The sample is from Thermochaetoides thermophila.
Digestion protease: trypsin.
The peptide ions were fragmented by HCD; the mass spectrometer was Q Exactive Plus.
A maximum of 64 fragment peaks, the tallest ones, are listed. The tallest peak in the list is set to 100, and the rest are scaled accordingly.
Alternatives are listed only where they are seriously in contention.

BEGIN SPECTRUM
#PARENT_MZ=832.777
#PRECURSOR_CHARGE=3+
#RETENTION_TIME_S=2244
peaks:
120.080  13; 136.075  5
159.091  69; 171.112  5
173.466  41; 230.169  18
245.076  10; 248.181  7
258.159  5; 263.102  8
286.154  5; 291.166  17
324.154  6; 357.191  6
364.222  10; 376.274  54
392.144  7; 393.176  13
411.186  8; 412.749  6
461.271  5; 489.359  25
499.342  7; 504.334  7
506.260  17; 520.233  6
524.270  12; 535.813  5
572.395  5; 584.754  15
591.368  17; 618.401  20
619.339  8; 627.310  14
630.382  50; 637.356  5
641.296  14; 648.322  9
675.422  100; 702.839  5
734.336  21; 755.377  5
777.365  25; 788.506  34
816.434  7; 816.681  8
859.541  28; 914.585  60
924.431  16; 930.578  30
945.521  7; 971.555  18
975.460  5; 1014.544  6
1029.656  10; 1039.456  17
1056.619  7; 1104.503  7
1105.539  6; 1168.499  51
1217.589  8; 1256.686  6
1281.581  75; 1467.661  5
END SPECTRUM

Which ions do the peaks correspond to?
376.27 y1 +K[TMT6plex]
489.36 y2 +I
618.40 y3 +E
675.42 y4 +G
788.51 y5 +I
859.54 y6 +A
930.58 y7 +A
1029.66 y8 +V
648.32 b4
777.37 b5 +E
924.43 b6 +F
1039.46 b7 +D
1168.50 b8 +E
1281.58 b9 +L
1467.66 b10 +W
975.46 b7-CH4SO
1104.50 b8-CH4SO
1217.59 b9-CH4SO
171.11 int VA
245.08 int DE
258.16 int WV-CO
263.10 int FD
286.15 int WV
357.19 int WVA
392.14 int EFD
120.08 imm. F
159.09 imm. W
230.17 tag ion

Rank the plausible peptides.
[TMT6plex]-M[Oxidation]AAEEFDELWVAAIGEIK[TMT6plex]
Assignment confidence: secure, 99%